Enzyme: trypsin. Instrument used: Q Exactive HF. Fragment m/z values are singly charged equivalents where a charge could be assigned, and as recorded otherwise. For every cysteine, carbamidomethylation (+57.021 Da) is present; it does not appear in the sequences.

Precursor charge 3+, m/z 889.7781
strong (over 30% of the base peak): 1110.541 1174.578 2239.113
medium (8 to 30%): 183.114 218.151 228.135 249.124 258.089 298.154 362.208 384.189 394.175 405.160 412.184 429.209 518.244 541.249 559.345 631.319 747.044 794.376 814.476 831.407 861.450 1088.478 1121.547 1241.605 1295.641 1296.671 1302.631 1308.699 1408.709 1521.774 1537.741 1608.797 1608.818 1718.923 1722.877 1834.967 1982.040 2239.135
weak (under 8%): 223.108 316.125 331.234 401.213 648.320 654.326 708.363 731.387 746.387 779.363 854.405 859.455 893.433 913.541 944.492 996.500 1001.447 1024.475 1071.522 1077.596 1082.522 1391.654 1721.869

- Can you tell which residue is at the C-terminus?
  K = lysine.

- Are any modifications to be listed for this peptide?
  Modifications to report: none.

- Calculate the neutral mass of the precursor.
  Subtract 1.00728 from the m/z and multiply the result by 3: 2666.312 Da.

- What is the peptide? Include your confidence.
  IGGSNPCFIIAEIGQNHQGDVEIAK [high]

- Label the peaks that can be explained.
  2239.113 y20; 1110.541 y10; 1834.967 y17; 1982.040 y18; 1608.797 y15; 518.244 internal PCFI; 861.450 y16++; 1295.641 y12; 405.160 internal PCF; 429.209 b5; 1537.741 y14; 218.151 y2; 1408.709 y13; 559.345 y5; 228.135 b3; 1241.605 b12-H2O; 258.089 internal PC; 412.184 b5-NH3; 1721.869 y16; 648.320 y12++; 731.387 y7; 401.213 a5; 1071.522 y19++; 859.455 y8; 996.500 y9; 316.125 internal GGSN; 331.234 y3

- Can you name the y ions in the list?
  y2, y3, y5, y7, y8, y9, y10, y12, y13, y14, y15, y16, y17, y18, y19 and y20.

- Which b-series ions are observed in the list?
  b3 and b5.

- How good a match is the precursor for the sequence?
  A theoretical m/z of 889.7780 puts the error at +0.1 ppm.